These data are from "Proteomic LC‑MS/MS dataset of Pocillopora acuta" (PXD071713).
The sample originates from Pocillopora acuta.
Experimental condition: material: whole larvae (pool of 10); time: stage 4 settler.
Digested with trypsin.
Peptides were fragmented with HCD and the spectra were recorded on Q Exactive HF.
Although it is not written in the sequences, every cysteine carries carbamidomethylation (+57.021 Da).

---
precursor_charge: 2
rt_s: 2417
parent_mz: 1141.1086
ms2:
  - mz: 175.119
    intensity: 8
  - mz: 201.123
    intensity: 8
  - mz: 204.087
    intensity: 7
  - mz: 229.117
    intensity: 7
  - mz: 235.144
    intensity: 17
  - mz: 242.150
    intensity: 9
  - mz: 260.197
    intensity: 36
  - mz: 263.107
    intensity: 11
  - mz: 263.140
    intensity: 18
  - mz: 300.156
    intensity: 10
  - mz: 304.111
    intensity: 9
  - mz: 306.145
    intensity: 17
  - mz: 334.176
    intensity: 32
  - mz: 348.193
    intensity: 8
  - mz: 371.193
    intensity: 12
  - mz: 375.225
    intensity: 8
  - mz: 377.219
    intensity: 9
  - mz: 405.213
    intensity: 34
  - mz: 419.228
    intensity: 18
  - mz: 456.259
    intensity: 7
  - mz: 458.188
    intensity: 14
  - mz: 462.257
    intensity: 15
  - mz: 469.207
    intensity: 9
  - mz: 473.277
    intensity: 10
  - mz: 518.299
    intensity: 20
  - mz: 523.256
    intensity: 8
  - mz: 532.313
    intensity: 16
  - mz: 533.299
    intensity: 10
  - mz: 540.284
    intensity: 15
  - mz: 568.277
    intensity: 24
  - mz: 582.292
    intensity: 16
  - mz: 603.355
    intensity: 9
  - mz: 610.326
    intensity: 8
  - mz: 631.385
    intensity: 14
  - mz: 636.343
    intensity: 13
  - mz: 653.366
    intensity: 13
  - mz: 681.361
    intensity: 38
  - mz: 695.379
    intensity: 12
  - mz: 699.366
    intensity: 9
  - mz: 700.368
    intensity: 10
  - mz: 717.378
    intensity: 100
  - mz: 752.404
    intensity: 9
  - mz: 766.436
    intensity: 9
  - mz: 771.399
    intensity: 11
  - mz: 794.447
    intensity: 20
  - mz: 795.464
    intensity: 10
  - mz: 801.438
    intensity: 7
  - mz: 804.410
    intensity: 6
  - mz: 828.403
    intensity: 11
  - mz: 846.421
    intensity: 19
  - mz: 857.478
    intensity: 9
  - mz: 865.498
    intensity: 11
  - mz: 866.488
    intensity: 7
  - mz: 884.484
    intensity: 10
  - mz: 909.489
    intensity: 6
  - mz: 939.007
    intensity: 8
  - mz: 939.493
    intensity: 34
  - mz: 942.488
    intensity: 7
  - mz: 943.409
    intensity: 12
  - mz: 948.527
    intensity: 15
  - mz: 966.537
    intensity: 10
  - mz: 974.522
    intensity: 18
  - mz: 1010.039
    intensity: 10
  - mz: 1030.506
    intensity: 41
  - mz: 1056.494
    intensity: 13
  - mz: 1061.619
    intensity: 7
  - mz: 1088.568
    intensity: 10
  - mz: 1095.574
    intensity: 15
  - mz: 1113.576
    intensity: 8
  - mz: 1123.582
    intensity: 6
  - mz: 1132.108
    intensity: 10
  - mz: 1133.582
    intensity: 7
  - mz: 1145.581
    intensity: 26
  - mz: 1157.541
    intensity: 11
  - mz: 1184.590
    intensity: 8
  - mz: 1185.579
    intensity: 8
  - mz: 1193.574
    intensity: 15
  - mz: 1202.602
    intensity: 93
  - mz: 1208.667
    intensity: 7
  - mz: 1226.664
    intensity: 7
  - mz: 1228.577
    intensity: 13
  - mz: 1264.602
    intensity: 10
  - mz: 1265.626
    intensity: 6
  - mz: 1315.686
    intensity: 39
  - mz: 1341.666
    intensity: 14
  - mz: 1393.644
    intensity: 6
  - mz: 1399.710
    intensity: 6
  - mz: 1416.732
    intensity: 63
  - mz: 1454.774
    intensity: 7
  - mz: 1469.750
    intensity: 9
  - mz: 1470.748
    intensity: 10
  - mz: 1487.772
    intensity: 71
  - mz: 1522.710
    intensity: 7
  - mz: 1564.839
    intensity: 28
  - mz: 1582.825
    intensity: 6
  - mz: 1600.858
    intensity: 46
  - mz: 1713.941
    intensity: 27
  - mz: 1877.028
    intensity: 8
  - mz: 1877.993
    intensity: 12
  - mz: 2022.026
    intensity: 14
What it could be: {"YVAAYLLATLGGNKEPSASDIK": "99%"}
Modified residues: none | Formula: C103H165N25O33 | Precursor mass error: +1.1 ppm | Backbone bonds with an ion: 18 of 21 | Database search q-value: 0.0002 | Residues whose order the peaks leave open: Y1-V2, P16-S17, I21-K22
Assigned peaks: {"y7": 717.378, "y12": 1202.602, "y15": 1487.772, "y14": 1416.732, "y16": 1600.858, "y13": 1315.686, "b6": 681.361, "y2": 260.197, "b4": 405.213, "b3": 334.176, "b15": 1564.839, "y17": 1713.941, "y11": 1145.581, "b5": 568.277, "b7": 794.447, "y8": 846.421, "int(AAYL)": 419.228, "b2": 263.140, "y9": 974.522, "int(AAY)": 306.145, "a2": 235.144, "a5": 540.284, "y4": 462.257, "b9-H2O": 948.527, "int(PSASD)": 458.188, "b20": 2022.026, "a6": 653.366, "y8-H2O": 828.403, "p-H2O++": 1132.108, "y10": 1088.568, "y20++": 1010.039, "y5": 533.299, "b9": 966.537, "y15-NH3": 1470.748, "a4": 377.219, "y15-H2O": 1469.750, "int(VAA)": 242.150, "y17++": 857.478, "y7-H2O": 699.366, "int(DI-CO)": 201.123, "y12-NH3": 1185.579, "y12-H2O": 1184.590, "int(AYL)": 348.193, "y3": 375.225, "y18++": 939.007, "int(DI)": 229.117, "y14-NH3": 1399.710}